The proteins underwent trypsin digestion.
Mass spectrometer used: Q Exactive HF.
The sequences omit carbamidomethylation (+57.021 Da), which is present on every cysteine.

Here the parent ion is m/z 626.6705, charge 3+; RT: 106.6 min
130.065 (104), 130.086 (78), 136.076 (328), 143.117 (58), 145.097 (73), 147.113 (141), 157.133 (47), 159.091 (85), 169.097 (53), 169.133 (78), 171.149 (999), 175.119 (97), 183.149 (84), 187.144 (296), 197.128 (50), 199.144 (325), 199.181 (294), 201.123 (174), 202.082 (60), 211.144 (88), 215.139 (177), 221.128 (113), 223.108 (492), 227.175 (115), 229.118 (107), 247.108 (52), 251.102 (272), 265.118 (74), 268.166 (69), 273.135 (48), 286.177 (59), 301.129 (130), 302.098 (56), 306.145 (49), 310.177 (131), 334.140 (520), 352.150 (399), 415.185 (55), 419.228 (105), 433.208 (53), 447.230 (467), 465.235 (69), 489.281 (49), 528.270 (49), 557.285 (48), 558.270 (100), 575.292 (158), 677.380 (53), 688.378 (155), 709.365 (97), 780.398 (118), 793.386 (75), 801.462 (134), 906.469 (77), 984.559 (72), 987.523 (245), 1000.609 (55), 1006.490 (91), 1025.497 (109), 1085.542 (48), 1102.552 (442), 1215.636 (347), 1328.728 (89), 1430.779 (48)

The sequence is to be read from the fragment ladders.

Given a precursor m/z of 626.6705 and a charge of 3+, the neutral mass equals 1876.990 Da.

Start at 19.018 (water plus a proton) and follow the y series from the C-terminus:
y1 147.113: +128.095 = K
y2 310.177: +163.064 = Y
y3 447.230: +137.053 = H
y4 575.292: +128.062 = Q
y5 688.378: +113.086 = L/I
y6 801.462: +113.084 = L/I
y? 987.523: +186.061 = a gap that could be W, or A + D, or E + G
y? 1102.552: +115.029 = D
y? 1215.636: +113.084 = L/I
y? 1328.728: +113.092 = L/I
MH+ - last y ion: 549.27 = an unresolved gap

b series, N-terminal end first, starting from the mass of a proton (1.007):
b2 199.144: +198.137 = tentatively V + V
b3 286.177: +87.033 = S

From b 286.177, y 1328.728 and the neutral mass: 264.10 = a gap that could be T + Y

That gives [198.137 Da]S[264.10 Da]LLD[186.061 Da]LLQHYK; these steps do not settle the rest. Read L as L or I.

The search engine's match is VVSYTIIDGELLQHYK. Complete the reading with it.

198.137 Da is VV, whose residues add up to 198.137.
264.10 Da is YT, whose residues add up to 264.111.
186.061 Da is GE, whose residues add up to 186.064.
The peptide's calculated mass is 1876.993 Da.

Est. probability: 0.99
What each peak is: 130.086 (y1-NH3), 136.076 (imm(Y)), 147.113 (y1), 171.149 (a2), 187.144 (internal TI-CO), 197.128 (internal TI-H2O), 199.144 (b2), 199.181 (internal II-CO), 201.123 (internal ID-CO), 215.139 (internal TI), 223.108 (internal SY-CO), 227.175 (internal II), 229.118 (internal ID), 247.108 (internal YT-H2O), 251.102 (internal SY), 265.118 (internal YT), 268.166 (b3-H2O), 273.135 (internal HY-CO), 286.177 (b3), 301.129 (internal HY), 302.098 (internal DGE), 310.177 (y2), 334.140 (internal SYT-H2O), 352.150 (internal SYT), 415.185 (internal IDGE), 447.230 (y3), 465.235 (internal SYTI), 557.285 (y4-H2O), 558.270 (y4-NH3), 575.292 (y4), 688.378 (y5), 801.462 (y6), 987.523 (y8), 1102.552 (y9), 1215.636 (y10), 1328.728 (y11)